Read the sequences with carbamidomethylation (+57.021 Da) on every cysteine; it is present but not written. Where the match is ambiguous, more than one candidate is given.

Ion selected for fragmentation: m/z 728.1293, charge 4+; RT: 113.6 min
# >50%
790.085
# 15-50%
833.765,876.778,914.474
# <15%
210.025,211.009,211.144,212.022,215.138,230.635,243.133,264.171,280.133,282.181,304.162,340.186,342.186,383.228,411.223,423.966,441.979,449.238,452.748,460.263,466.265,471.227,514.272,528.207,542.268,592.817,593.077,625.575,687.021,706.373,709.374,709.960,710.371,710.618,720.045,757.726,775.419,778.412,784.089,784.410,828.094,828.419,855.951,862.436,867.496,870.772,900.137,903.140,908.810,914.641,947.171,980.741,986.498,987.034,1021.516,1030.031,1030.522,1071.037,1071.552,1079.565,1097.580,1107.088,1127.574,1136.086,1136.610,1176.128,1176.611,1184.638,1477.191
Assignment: APLEMPLVSNFHRPTSVETLTERER (secure, 99%)
PTMs: none | Formula: C126H205N37O40S | Error: +0.5 ppm | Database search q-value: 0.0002 | Measured neutral mass: 2908.488 Da | Order not shown by the fragments: N10-F11, H12-R13, P14-E18, T19-E22, E24-R25
Annotation:
  211.14 internal PL
  215.14 internal TL
  230.64 y3²⁺
  243.13 internal LE
  264.17 b3-H2O
  282.18 b3
  304.16 y2
  340.19 internal PLE
  342.19 internal MPL
  383.23 a4
  411.22 b4
  452.75 y7²⁺
  460.26 y3
  471.23 internal PLEM
  514.27 a5
  542.27 b5
  687.02 y17³⁺
  709.37 y12²⁺
  710.37 y24⁴⁺
  710.62 y24⁴⁺ M+1
  720.05 y18³⁺
  757.73 y19³⁺
  778.41 y13-H2O²⁺
  790.09 y20³⁺
  833.77 y21³⁺
  855.95 y14²⁺
  876.78 y22³⁺
  914.47 y23³⁺
  986.50 y16²⁺
  1021.52 y17-NH3²⁺
  1030.03 y17²⁺
  1071.04 y18-NH3²⁺
  1079.57 y18²⁺
  1127.57 y19-NH3²⁺
  1136.09 y19²⁺
  1176.13 y20-NH3²⁺
  1184.64 y20²⁺

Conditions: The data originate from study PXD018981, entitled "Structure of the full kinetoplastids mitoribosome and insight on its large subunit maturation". The study's record names Leishmania tarentolae and Trypanosoma cruzi cruzi. The digest was prepared with trypsin. MS/MS acquired on Q Exactive.